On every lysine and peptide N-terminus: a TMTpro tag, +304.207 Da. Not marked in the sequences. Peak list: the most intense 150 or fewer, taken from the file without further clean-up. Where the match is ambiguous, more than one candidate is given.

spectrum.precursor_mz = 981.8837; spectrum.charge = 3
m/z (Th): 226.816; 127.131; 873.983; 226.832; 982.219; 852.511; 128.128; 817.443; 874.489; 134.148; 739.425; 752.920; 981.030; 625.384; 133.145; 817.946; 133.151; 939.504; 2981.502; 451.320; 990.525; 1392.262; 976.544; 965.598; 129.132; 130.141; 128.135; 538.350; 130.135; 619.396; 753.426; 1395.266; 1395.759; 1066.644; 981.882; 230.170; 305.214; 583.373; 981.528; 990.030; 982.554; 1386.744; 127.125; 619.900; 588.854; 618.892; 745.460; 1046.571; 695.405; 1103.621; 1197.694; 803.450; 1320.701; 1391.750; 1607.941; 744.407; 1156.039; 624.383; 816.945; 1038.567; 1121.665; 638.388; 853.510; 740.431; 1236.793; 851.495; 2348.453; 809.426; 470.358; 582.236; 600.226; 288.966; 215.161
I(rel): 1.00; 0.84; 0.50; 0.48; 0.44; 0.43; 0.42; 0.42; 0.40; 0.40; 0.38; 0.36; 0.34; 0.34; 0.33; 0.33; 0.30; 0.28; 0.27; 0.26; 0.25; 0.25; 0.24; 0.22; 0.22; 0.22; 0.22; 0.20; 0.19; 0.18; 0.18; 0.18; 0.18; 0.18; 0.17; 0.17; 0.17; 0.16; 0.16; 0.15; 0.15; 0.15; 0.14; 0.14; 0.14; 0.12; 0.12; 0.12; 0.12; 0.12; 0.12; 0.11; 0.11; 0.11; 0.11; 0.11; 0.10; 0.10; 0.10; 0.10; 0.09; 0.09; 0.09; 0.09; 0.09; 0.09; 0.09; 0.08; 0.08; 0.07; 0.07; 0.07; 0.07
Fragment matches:
451.320,y1 +K
538.350,y2 +S
625.384,y3 +S
739.425,y4 +N
852.511,y5 +L
965.598,y6 +L
1066.644,y7 +T
1197.694,y8 +M
588.854,b5^2+
638.388,b6^2+ +V
695.405,b7^2+ +N
752.920,b8^2+ +D
817.443,b9^2+ +E
873.983,b10^2+ +L
939.504,b11^2+ +M
990.030,b12^2+ +T
1046.571,b13^2+ +L
744.407,b8-17^2+
981.882,prec^3+
305.214,cleaved tag
127.125,reporter ion
127.131,reporter ion
128.128,reporter ion
128.135,reporter ion
129.132,reporter ion
130.135,reporter ion
130.141,reporter ion
133.145,reporter ion
133.151,reporter ion
134.148,reporter ion
740.431,y4 isotope
753.426,b8^2+ isotope
817.946,b9^2+ isotope
853.510,y5 isotope
874.489,b10^2+ isotope
982.219,prec^3+ isotope
982.554,prec^3+ 2nd isotope
990.525,b12^2+ isotope
Shortlist:
- PNNKNVNDELMTLLNSSK | confident
Modifications: only the fixed ones; Chemical formula: C108[13C]21H218N28[15N]6O40S; Theoretical neutral mass: 2942.6317 Da; Species: Bdellovibrio bacteriovorus; Neutral mass: 2942.629 Da; Order not fixed by the main ion series: P1-N5

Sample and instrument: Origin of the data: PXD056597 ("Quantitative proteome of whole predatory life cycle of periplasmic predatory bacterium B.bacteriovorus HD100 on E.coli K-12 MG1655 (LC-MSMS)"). The sample analysed here came from Bdellovibrio bacteriovorus HD100. Conditions of this sample: strain: HD100 and K-12 MG1655; material: cell pellet; genotype: wild type; medium: Ca/HEPES buffer. Digestion enzyme: trypsin. The spectra were recorded on Orbitrap Fusion Lumos.